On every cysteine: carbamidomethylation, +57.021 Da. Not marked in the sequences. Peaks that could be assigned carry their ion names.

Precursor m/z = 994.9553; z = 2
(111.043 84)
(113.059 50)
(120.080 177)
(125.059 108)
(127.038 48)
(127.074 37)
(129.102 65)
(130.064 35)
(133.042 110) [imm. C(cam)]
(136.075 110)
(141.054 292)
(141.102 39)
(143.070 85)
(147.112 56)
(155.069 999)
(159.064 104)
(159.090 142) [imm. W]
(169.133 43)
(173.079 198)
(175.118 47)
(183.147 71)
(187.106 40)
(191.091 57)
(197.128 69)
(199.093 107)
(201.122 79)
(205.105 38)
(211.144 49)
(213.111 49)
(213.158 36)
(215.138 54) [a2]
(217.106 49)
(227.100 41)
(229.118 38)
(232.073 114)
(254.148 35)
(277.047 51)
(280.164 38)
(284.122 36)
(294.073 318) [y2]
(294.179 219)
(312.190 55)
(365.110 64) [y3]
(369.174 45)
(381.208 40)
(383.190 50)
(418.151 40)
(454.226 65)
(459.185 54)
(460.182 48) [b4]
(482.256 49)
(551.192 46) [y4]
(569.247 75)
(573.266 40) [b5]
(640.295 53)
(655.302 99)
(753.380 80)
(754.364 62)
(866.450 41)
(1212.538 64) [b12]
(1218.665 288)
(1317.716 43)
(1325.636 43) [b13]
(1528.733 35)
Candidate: ELGCIPADVADALIWACD [90%]
PTMs: only the fixed ones; Chemical formula: C86H133N21O29S2; Calculated mass: 1987.9019 Da; Mass error: -3.0 ppm; Bonds covered: 7 of 17; Precursor neutral mass: 1987.896 Da

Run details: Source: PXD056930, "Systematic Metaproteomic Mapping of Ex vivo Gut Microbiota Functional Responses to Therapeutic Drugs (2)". Enzyme used for proteolysis: trypsin. The measurements used Orbitrap Exploris 480 as the mass spectrometer and HCD for fragmentation.